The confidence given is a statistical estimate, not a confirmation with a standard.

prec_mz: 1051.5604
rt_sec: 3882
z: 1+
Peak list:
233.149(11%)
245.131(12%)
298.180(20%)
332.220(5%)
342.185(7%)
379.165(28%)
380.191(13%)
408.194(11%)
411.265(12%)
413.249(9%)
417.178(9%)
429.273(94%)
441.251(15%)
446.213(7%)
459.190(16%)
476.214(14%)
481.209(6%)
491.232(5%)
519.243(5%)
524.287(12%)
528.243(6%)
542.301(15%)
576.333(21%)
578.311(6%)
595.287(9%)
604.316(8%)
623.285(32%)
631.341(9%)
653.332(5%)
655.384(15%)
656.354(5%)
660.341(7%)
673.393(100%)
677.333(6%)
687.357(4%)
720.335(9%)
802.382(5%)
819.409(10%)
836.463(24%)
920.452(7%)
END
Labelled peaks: y6 at 673.393 | y4 at 429.273 | b5 at 623.285 | b3 at 379.165 | y7 at 836.463 | y5 at 576.333 | internal-PVT at 298.180 | b4-NH3 at 459.190 | internal-PFPV at 441.251 | internal-PFPVT at 542.301 | y6-H2O at 655.384 | b4 at 476.214 | y4-H2O at 411.265 | internal-PF at 245.131 | internal-YPF at 408.194 | y2 at 233.149 | b7 at 819.409 | b6 at 720.335 | a5 at 595.287 | b8 at 920.452 | internal-PFP at 342.185 | b7-NH3 at 802.382 | y3 at 332.220
Suggested sequence: SQYPFPVTL
Match confidence: very high
Could also be: nothing close
Formula: C51H74N10O14
Mass error: +13.8 ppm
Intensity explained: 80%
Bond coverage: 7 of 8
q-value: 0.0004

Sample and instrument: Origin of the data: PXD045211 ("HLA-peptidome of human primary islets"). Origin (species): Homo sapiens. Conditions of this sample: material: pancreatic islets; clinical group: non-diabetic donor; treatment: none (untreated); extract: HLA class I-bound peptides (W6/32 immunoprecipitation). The spectra come from peptides that were not subjected to protease digestion. Instrument | timsTOF SCP.